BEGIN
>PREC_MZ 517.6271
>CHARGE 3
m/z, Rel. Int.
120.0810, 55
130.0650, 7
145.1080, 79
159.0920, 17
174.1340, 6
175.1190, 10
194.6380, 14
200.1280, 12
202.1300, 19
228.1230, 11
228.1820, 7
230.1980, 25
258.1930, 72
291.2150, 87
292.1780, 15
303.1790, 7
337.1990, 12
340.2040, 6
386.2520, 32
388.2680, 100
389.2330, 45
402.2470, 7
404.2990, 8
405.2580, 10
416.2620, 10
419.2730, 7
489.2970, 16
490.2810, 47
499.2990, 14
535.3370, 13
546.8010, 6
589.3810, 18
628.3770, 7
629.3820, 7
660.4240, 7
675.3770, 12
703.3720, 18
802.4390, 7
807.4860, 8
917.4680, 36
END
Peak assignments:
- y1 +K[+144.1021], 291.2150
- y2 +P, 388.2680
- y2^2, 194.6380
- y3 +F, 535.3370
- b1 +[+144.1021]-L, 258.1930
- b2 +Q, 386.2520
- b4 +MW, 703.3720
- b5 +V, 802.4390
- b6 +D, 917.4680
- a1, 230.1980
- a3, 489.2970
- a4, 675.3770
- Imm-F, 120.0810
- Imm-W, 159.0920
- tag ion, 145.1080
Rank 1: [+144.1021]-LQMWVDVFPK[+144.1021] 99%
Molecular formula: C69[13C]6H115N15[15N]2O16S; Intensity explained: 65%; Bond coverage: 8 of 9; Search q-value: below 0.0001; Observed mass: 1549.859 Da; Order not fixed by the main ion series: M3-W4

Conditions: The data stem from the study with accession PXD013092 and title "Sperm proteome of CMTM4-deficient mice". Sample source (organism): Mus musculus. Sample details: material: sperm; itraq mix: Cmtm4 knockout and wild type. Proteins were subjected to digestion with trypsin. The spectra were recorded on Q Exactive.